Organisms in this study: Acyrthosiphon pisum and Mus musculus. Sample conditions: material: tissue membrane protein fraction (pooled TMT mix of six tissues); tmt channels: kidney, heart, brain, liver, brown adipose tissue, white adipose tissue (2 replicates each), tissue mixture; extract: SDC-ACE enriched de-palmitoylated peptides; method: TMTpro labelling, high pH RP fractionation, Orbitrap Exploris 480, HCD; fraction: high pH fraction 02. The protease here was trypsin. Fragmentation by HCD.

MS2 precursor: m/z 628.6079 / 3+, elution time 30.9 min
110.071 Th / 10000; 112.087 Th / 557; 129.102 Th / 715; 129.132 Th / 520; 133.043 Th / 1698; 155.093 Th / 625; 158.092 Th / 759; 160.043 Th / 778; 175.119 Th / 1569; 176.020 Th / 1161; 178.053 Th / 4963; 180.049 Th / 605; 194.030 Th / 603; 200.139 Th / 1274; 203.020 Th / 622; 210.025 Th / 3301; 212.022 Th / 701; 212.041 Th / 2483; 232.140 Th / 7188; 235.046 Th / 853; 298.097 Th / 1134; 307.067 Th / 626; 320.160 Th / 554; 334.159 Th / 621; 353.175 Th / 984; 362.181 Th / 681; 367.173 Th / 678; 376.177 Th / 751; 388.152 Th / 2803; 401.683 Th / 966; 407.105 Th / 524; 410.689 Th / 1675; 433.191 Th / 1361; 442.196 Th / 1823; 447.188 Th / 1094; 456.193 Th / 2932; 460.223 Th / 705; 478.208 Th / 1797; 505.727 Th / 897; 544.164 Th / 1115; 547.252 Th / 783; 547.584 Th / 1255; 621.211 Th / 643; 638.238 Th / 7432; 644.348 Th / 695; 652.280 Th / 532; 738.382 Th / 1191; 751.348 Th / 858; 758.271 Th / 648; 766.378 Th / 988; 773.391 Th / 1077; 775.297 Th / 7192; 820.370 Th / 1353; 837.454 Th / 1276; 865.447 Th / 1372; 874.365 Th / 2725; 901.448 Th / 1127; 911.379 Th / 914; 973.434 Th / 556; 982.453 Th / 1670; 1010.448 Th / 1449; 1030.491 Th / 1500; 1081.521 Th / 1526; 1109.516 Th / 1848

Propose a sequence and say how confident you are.
EDHRNVC(+57.02)VVHC(+57.02)MDGR (prob. 0.99)

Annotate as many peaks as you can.
110.07: immonium H | 112.09: immonium R-NH3 | 133.04: immonium C(cam) | 158.09: y1-NH3 | 175.12: y1 | 232.14: y2 | 298.10: int HC(+57.02) | 367.17: b6-H2O²⁺ | 376.18: b6²⁺ | 388.15: y6²⁺ | 407.11: int C(+57.02)MD | 447.19: b7-H2O²⁺ | 456.19: b7²⁺ | 478.21: y4 | 505.73: b8²⁺ | 544.16: int HC(+57.02)MD | 547.25: y13³⁺ | 547.58: y13³⁺+i | 621.21: y5-NH3 | 638.24: y5 | 652.28: b5 | 751.35: b6 | 758.27: y6-NH3 | 775.30: y6 | 820.37: y13²⁺ | 874.37: y7 | 911.38: b7 | 973.43: y8 | 982.45: a8 | 1010.45: b8 | 1081.52: a9 | 1109.52: b9